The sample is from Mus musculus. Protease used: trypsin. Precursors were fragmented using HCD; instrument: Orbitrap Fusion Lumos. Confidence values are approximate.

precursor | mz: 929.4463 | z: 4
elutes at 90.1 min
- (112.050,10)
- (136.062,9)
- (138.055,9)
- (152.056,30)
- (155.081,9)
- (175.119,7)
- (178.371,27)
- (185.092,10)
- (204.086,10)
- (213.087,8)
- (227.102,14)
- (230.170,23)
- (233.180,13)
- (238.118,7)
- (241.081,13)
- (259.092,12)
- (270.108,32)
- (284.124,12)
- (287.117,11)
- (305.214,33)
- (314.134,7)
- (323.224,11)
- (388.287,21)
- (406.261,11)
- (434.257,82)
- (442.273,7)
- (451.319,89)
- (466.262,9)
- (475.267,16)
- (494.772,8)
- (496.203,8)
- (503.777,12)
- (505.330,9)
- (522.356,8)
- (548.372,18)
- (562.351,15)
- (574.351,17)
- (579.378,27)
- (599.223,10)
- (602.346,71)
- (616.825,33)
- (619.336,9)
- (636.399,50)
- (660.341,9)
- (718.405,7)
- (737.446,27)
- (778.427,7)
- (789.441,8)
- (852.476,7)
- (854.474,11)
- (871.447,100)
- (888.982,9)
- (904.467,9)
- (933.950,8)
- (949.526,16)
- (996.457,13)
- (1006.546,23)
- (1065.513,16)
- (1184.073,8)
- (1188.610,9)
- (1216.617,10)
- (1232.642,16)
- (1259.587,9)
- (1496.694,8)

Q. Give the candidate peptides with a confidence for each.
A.
* (tmtpro)-EPAPGDPGC(cam)GPEELRPPS(ph)PASPEGPDTGQK(tmtpro) (confidence 95%)

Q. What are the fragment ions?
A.
y1	451.319
y2	579.378
y3	636.399
y4	737.446
y5	852.476
y6	949.526
y6++	475.267
y7	1006.546
y7++	503.777
y9	1232.642
y9++	616.825
y10++	660.341
b1	434.257
b3	602.346
b6	871.447
b15++	933.950
y2-NH3	562.351
y6-H2O++	466.262
y7-H2O++	494.772
y21-H3PO4++	1216.617
b18-H3PO4++	1065.513
a1	406.261
a3	574.351
internal PG	155.081
internal SP	185.092
internal DP	213.087
internal PE	227.102
internal EE-H2O	241.081
internal EE	259.092
internal PGD	270.108
internal GPE	284.124
internal SPE	314.134
internal PEGPD	496.203
intact tag	305.214

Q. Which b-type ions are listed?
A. b1, b3, b6 and b15.

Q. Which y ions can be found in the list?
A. y1, y2, y3, y4, y5, y6, y7, y9 and y10.

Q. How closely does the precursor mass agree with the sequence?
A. m/z (calc) = 929.4455; error = +0.8 ppm.

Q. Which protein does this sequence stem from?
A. Oxidation resistance protein 1 (Oxr1, E9Q0A7), residues 42 to 71.